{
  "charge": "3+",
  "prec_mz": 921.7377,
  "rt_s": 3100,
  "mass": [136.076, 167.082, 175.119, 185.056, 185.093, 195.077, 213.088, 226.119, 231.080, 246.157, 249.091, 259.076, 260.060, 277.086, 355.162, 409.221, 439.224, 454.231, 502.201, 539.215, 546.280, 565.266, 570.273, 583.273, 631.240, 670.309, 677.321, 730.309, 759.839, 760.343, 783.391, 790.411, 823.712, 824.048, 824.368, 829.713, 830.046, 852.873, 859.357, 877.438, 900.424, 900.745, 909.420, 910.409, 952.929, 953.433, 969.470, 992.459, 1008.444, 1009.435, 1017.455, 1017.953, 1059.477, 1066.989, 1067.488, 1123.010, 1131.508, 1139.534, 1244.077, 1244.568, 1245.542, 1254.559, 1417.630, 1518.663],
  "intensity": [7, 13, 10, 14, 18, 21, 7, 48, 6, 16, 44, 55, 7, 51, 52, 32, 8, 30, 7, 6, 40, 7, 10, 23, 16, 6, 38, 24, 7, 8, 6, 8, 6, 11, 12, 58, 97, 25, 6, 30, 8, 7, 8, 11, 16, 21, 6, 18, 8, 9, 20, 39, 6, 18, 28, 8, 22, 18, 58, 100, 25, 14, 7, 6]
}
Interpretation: M(+15.99)EPQEVESLGETYDFDSIMHYAR (prob. 0.99)
Mods: oxidation on M1; Molecular formula: C119H175N29O43S2; Precursor mass error: +2.6 ppm; Explained intensity: 81%; Cleavages seen: 20 of 22; Source protein: Bone morphogenetic protein 1 (BMP1, P13497); Protein positions: 252-274; Order not fixed by the main ion series: M1-E2, P3-Q4
Assigned peaks: 175.119 -> y1, 246.157 -> y2, 409.221 -> y3, 546.280 -> y4, 677.321 -> y5, 790.411 -> y6, 877.438 -> y7, 439.224 -> y7++, 992.459 -> y8, 1139.534 -> y9, 570.273 -> y9++, 1254.559 -> y10, 1417.630 -> y11, 1518.663 -> y12, 759.839 -> y12++, 824.368 -> y13++, 852.873 -> y14++, 909.420 -> y15++, 952.929 -> y16++, 1017.455 -> y17++, 1066.989 -> y18++, 1131.508 -> y19++, 1244.077 -> y21++, 829.713 -> y21+++, 277.086 -> b2, 502.201 -> b4, 631.240 -> b5, 730.309 -> b6, 859.357 -> b7, 1059.477 -> b9, 1245.542 -> b11, 1008.444 -> y17-H2O++, 1123.010 -> y19-NH3++, 213.088 -> b2-CH4SO, 259.076 -> b2-H2O, 249.091 -> a2, 226.119 -> internal-PQ, 355.162 -> internal-EPQ, 454.231 -> internal-PQEV, 583.273 -> internal-PQEVE, 670.309 -> internal-PQEVES, 136.076 -> imm. Y, 760.343 -> y12++ isotope, 830.046 -> y21+++ isotope, 953.433 -> y16++ isotope, 1017.953 -> y17++ isotope, 1067.488 -> y18++ isotope

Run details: Species of origin: Homo sapiens. The sample was digested using trypsin. Frag. method: HCD.